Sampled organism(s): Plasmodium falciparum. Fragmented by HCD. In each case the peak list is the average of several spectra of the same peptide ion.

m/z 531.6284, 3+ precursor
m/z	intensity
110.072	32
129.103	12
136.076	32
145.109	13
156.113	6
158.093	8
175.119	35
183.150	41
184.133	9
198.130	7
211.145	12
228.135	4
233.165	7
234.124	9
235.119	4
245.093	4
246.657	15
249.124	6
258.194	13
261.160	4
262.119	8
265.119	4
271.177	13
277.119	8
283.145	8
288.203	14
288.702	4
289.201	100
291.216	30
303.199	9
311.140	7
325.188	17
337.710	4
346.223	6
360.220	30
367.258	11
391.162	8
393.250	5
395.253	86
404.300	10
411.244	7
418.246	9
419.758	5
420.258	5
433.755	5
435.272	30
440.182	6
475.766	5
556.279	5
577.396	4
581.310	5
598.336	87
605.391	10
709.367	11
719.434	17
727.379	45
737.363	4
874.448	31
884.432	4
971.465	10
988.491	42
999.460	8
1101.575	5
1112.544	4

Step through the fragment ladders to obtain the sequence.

The precursor m/z of 531.6284 at charge 3+ translates to a neutral mass of 1591.863 Da.

The y-ion series, read from the C-terminus, with a start of 19.018 (water plus a proton):
y1 175.119: +156.101 = R
y2 288.203: +113.084 = L/I
y3 435.272: +147.069 = F
y4 598.336: +163.064 = Y
y5 727.379: +129.043 = E
y6 874.448: +147.069 = F
y7 988.491: +114.043 = N
y8 1101.575: +113.084 = L/I
Last y ion to MH+: 491.30 = a stretch that the mass alone does not identify

b series | from N-terminus | start H+ (1.007):
b1 258.194: +257.187 = L/I with the terminal +144.10
b2 395.253: +137.059 = H
b4 605.391: +210.138 = maybe L/I + P; order not shown
b5 719.434: +114.043 = N

The complement of y 1101.575 lies 97.05 from b 395.253: P

With a calculated mass of 1591.863 Da, [+144.1021]-IHPLNFEYFLR is the matched peptide. The masses do not tell L from I, so that choice is not read from the ladders.

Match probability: 99%
Peak labels: 110.072: imm. H, 136.076: imm. Y, 145.109: tag ion, 158.093: y1-NH3, 175.119: y1, 183.150: int PL-CO, 198.130: b2++, 211.145: int PL, 228.135: int LN, 233.165: int FL-CO, 234.124: int NF-CO, 235.119: int HP, 246.657: b3++, 249.124: int FE-CO, 258.194: b1, 261.160: int FL, 262.119: int NF, 271.177: y2-NH3, 277.119: int FE, 283.145: int YF-CO, 288.203: y2, 303.199: b4++, 311.140: int YF, 325.188: int PLN, 360.220: b5++, 367.258: a2, 391.162: int NFE, 395.253: b2, 418.246: y3-NH3, 433.755: b6++, 435.272: y3, 440.182: int FEY, 577.396: a4, 581.310: y4-NH3, 598.336: y4, 605.391: b4, 709.367: y5-H2O, 719.434: b5, 727.379: y5, 874.448: y6, 971.465: y7-NH3, 988.491: y7, 1101.575: y8